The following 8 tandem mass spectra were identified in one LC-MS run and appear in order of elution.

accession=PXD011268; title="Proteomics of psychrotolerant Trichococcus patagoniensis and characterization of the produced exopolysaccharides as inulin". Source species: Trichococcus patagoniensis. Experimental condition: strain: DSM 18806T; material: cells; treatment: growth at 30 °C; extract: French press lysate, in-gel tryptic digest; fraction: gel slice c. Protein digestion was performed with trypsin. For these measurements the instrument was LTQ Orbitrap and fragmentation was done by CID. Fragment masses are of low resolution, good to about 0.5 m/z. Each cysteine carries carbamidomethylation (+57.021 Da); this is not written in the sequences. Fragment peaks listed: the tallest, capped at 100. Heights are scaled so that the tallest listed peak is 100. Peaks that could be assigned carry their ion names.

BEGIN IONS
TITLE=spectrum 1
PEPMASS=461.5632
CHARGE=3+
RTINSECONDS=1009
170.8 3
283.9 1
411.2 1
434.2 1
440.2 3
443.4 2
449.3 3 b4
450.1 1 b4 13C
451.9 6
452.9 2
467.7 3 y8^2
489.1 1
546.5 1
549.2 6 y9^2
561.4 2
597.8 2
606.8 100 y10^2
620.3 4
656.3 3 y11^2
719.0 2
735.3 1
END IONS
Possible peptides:
- AVDYLRENGM[Oxidation]AK	0.90
Precursor mass error: +1.3 ppm | Share of listed intensity explained: 78% | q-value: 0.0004 | Taxon: Trichococcus patagoniensis

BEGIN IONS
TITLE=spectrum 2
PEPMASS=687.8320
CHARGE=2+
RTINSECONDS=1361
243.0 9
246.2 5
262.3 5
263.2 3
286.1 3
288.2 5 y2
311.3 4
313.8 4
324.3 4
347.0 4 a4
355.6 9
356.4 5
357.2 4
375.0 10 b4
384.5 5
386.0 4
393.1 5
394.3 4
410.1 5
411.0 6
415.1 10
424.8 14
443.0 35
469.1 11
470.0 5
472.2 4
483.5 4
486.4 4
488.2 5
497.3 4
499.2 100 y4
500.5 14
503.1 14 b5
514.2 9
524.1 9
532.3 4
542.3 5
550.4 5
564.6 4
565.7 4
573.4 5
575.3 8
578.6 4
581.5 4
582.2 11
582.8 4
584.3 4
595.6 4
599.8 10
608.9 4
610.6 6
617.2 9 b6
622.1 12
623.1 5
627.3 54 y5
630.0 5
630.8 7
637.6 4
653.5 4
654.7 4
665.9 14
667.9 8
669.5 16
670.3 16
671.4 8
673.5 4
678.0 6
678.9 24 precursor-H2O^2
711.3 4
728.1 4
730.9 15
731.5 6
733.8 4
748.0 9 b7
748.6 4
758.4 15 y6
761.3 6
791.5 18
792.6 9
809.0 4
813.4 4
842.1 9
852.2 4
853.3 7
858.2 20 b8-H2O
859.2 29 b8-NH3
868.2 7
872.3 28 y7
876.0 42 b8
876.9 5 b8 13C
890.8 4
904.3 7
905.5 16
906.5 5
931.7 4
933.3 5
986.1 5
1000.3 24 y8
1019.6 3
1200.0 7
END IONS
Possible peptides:
- MSGVQNMQPNLR	0.99
Precursor mass error: -3.6 ppm | Share of listed intensity explained: 41% | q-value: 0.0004 | Taxon: Trichococcus patagoniensis

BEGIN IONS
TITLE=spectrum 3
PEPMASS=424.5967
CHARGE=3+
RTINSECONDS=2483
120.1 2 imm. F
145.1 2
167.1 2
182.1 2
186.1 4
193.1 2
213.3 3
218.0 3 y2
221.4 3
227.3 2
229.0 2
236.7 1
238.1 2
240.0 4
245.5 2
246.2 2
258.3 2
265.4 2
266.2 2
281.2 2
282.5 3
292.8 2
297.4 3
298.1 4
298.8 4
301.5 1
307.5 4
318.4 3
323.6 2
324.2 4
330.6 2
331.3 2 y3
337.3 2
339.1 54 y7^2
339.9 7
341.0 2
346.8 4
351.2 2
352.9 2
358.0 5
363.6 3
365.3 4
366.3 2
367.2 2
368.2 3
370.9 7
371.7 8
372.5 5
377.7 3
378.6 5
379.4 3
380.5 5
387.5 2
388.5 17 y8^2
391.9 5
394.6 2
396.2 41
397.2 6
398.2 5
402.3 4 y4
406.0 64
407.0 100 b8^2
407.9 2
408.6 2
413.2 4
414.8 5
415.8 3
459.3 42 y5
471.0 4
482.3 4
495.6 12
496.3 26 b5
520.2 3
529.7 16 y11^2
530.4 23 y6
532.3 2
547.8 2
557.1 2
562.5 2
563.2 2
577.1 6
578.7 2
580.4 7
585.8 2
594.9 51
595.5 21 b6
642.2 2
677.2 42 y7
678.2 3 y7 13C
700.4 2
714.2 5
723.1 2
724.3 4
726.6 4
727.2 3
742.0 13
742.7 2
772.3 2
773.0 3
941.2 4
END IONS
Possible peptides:
- ITAPLVFAGAIAK	0.99
Precursor mass error: +2.6 ppm | Share of listed intensity explained: 45% | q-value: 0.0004 | Taxon: Trichococcus patagoniensis

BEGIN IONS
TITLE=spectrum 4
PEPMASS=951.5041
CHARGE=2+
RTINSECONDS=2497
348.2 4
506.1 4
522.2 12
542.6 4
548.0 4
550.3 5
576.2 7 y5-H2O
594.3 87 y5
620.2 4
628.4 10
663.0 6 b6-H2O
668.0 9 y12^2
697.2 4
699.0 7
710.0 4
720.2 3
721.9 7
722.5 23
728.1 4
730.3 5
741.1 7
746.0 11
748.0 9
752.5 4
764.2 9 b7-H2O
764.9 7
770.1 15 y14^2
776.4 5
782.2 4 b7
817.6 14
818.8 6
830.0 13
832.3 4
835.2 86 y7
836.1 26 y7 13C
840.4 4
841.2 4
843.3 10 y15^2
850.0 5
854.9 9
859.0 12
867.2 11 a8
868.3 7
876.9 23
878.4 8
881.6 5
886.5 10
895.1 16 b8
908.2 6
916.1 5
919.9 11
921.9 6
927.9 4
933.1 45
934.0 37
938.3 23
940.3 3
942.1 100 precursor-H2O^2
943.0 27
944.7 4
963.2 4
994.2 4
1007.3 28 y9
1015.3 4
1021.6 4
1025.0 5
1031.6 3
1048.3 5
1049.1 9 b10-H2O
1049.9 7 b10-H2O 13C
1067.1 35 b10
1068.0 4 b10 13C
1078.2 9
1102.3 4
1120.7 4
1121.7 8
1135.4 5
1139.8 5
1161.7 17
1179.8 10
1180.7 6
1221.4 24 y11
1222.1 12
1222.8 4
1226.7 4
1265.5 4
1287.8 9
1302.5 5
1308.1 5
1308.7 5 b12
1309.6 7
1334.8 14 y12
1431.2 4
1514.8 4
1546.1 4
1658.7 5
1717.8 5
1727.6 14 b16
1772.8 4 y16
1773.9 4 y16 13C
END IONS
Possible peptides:
- ESFGFLTLGDLKPGQHR	0.99
Precursor mass error: +7.4 ppm | Share of listed intensity explained: 47% | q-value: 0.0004 | Taxon: Trichococcus patagoniensis

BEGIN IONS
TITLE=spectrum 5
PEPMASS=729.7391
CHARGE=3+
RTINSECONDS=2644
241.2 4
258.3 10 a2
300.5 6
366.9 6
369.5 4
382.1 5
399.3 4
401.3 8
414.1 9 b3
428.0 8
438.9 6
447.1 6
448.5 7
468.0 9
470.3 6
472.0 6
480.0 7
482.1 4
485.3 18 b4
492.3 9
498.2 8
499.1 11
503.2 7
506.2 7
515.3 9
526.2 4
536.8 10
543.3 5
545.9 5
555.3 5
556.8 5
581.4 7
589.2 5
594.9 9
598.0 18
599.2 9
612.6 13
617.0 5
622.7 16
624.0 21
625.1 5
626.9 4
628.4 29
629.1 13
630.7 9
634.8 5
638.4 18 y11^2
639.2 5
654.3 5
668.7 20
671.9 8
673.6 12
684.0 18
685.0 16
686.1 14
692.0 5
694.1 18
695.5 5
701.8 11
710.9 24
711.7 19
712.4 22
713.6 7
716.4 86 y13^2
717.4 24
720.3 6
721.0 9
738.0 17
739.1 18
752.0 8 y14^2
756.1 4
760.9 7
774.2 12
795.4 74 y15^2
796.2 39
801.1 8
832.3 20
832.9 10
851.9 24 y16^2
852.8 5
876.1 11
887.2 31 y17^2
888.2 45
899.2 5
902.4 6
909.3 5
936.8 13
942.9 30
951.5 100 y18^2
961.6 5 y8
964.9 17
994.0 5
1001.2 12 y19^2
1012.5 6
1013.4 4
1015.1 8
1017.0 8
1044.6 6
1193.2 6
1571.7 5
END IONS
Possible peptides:
- WVQAISAGVNSLPLATFERK	0.99
Precursor mass error: +4.9 ppm | Share of listed intensity explained: 30% | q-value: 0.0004 | Taxon: Trichococcus patagoniensis

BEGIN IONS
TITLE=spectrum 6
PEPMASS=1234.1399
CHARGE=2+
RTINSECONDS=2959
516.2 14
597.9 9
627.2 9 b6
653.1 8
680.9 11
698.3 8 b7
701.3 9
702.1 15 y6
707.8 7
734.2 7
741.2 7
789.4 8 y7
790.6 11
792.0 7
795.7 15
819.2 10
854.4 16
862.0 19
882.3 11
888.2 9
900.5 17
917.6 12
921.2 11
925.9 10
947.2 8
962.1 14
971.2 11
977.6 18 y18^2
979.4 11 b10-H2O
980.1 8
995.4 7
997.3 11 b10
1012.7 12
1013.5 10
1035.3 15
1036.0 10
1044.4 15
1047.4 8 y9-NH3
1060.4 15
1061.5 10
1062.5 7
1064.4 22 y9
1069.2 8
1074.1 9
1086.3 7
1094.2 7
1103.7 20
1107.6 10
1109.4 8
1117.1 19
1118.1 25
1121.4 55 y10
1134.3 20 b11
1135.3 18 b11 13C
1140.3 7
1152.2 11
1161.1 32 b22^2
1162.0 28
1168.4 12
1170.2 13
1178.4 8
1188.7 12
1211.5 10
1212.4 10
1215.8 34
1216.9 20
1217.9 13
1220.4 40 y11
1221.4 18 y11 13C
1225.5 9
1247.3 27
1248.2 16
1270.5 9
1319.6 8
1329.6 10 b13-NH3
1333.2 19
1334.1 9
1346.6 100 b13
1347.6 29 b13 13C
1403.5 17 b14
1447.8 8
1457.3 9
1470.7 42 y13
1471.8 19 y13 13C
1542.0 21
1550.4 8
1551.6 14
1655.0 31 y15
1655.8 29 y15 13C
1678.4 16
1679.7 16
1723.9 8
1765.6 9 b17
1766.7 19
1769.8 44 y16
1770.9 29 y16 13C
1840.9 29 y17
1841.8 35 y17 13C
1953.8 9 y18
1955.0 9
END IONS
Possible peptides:
- NTNIAIADIAHLVGFQSPSHFSK	0.99
Precursor mass error: -0.1 ppm | Share of listed intensity explained: 45% | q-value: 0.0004 | Taxon: Trichococcus patagoniensis

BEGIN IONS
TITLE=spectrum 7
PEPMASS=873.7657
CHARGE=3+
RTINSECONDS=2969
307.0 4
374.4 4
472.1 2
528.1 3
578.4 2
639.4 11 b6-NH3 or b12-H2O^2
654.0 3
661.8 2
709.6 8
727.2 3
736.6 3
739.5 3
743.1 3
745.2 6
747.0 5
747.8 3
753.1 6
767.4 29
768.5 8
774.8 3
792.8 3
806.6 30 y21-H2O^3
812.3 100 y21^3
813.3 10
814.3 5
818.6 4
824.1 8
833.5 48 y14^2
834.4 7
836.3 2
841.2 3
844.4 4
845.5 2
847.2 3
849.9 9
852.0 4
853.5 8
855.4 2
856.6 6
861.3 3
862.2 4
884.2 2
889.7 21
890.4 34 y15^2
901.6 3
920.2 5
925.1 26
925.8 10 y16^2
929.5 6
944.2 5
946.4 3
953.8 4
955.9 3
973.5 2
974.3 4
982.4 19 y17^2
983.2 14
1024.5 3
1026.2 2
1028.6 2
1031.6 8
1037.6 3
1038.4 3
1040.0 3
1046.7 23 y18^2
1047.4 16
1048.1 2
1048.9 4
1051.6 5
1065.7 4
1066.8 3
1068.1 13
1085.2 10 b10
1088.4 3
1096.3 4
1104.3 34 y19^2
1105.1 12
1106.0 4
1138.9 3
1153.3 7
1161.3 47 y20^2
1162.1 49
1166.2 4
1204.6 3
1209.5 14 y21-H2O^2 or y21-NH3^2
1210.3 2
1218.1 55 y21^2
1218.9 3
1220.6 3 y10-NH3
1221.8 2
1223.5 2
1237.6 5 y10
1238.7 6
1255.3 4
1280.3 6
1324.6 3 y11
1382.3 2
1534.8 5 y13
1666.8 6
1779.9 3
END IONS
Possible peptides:
- AILNDENAIMPLSVYLDGEYNHK	0.99
Precursor mass error: +2.5 ppm | Share of listed intensity explained: 48% | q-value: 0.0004 | Taxon: Trichococcus patagoniensis

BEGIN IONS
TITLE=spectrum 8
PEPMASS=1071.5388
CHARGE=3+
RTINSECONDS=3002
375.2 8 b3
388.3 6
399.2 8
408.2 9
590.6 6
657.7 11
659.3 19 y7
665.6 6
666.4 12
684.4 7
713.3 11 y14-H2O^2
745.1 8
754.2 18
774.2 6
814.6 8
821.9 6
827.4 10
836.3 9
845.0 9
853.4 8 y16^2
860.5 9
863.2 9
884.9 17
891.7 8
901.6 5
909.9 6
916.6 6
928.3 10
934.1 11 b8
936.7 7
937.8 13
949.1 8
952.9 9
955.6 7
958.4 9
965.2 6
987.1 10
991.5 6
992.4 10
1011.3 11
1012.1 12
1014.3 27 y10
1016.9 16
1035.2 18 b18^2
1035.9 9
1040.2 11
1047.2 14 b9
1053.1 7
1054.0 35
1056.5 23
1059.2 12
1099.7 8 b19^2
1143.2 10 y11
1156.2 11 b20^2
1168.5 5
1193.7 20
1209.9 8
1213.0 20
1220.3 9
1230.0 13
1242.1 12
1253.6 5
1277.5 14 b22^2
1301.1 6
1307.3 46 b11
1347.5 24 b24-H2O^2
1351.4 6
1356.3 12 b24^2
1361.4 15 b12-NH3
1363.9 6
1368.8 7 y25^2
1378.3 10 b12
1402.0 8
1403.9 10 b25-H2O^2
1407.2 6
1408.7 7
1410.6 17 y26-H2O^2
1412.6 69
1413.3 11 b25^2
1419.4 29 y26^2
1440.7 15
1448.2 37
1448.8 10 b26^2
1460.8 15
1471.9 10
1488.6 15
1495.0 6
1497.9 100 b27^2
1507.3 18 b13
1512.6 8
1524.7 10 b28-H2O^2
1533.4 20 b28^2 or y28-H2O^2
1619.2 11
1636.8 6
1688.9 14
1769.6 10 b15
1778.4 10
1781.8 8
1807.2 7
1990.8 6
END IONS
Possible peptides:
- QFVTQNDTLM[Oxidation]IAEFDVNSELNQSAIAVAK	0.90
Precursor mass error: +7.4 ppm | Share of listed intensity explained: 39% | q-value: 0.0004 | Taxon: Trichococcus patagoniensis